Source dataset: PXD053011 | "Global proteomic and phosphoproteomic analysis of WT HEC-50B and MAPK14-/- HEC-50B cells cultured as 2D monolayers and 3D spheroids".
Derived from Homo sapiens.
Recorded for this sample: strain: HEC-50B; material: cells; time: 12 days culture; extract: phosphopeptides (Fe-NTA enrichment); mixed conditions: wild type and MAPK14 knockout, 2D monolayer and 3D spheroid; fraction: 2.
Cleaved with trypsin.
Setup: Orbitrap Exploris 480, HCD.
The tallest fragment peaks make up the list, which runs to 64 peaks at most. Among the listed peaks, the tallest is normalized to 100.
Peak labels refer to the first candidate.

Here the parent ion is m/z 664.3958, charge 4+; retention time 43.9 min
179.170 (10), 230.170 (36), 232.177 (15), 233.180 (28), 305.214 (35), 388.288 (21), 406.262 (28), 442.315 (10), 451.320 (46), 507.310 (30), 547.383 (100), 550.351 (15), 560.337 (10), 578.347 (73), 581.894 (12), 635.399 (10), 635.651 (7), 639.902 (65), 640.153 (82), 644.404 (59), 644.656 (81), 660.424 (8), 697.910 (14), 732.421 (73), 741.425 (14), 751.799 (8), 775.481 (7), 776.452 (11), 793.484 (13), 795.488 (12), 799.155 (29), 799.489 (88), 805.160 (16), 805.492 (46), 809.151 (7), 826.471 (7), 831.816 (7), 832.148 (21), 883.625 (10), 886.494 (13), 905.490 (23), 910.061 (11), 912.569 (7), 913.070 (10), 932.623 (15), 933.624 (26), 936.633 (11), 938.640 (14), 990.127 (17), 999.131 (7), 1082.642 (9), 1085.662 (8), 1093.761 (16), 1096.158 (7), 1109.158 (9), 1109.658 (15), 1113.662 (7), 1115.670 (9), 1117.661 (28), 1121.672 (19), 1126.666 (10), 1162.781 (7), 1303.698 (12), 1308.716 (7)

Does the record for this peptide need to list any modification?
Yes, list a TMTpro tag on the N-terminus, a TMTpro tag on K8, phosphorylation on S9, a TMTpro tag on K12 and a TMTpro tag on K13.

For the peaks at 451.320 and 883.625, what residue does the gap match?
The interval measures 432.305 and matches lysine (K) with a TMTpro tag, residue mass 432.302.

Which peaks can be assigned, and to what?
[(451.320, "y1 +K(tmtpro)"), (883.625, "y2 +K(tmtpro)"), (442.315, "y2 2+"), (1093.761, "y4 +PL"), (547.383, "y4 2+"), (406.262, "b1 +(tmtpro)-T"), (507.310, "b2 +T"), (578.347, "b3 +A"), (776.452, "b5 +PT"), (905.490, "b6 +E"), (697.910, "b8 2+ +GK(tmtpro)"), (1162.781, "y5-H3PO4"), (581.894, "y5-H3PO4 2+"), (990.127, "y10-H3PO4 2+"), (560.337, "b3-H2O"), (732.421, "b9-H3PO4 2+"), (550.351, "a3"), (639.902, "precursor-H3PO4 4+"), (305.214, "tag ion"), (640.153, "precursor-H3PO4 4+ isotope")]

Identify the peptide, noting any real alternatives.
{"(tmtpro)-TTAPTEGK(tmtpro)S(ph)PLK(tmtpro)K(tmtpro)": 0.99}

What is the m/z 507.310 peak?
Peak at m/z 507.310, assigned b2: the first 2 residues (TT), charge 1+.

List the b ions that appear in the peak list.
b1, b2, b3, b5, b6 and b8.